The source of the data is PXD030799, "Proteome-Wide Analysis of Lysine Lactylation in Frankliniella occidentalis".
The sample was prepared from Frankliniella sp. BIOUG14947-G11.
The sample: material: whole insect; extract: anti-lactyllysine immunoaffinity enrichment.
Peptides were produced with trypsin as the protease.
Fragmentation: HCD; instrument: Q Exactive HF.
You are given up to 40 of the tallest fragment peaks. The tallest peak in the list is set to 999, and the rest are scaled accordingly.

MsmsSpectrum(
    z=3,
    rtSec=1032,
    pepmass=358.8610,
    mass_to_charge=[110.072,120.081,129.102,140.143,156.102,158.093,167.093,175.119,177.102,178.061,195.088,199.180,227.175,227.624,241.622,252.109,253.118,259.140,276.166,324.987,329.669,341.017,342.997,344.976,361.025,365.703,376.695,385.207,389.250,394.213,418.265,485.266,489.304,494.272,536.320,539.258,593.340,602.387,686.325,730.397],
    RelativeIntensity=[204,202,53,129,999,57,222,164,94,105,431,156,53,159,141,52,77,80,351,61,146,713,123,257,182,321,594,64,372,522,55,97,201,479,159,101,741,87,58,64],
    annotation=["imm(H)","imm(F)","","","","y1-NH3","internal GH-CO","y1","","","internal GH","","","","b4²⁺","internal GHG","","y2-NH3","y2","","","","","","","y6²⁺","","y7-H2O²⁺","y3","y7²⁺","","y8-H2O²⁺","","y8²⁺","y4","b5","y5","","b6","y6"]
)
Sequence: SK[Lactyl]GHGFITR - probable, 90%
Modified residues: lactylation on K2; Monoisotopic mass: 1073.5618 Da; Precursor mass error: -0.6 ppm; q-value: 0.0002; Protein match: Cold shock domain-containing protein CG9705 (LOC113214863, A0A6J1T9A1); Protein positions: 57-65; Residues whose order the peaks leave open: none